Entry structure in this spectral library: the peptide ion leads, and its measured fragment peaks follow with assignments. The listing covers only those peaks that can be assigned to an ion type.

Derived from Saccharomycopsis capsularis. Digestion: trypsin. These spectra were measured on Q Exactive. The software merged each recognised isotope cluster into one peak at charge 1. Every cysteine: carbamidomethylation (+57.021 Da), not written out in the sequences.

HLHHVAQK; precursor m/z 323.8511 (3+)
101.071: 59 <Imm-Q>
110.071: 1000 <Imm-H>
129.102: 514 <y1-18>
130.086: 182 <y1-17>
143.117: 217 <internal VA-28>
147.112: 182 <y1>
171.112: 43 <internal VA>
200.102: 40 <internal AQ>
209.139: 59 <internal HV-28>
223.155: 64 <a2>
237.135: 57 <internal HV>
247.129: 26 <internal HH-28>
251.150: 211 <b2>
257.160: 29 <y2-18>
258.144: 87 <y2-17>
275.125: 37 <internal HH>
291.671: 39 <y5(2+)>
346.207: 62 <y3>
370.197: 413 <b3-18>
388.208: 127 <b3>
445.277: 42 <y4>
525.267: 240 <b4>
596.338: 118 <a5>
624.336: 62 <b5>
695.372: 47 <b6>
ID confidence: secure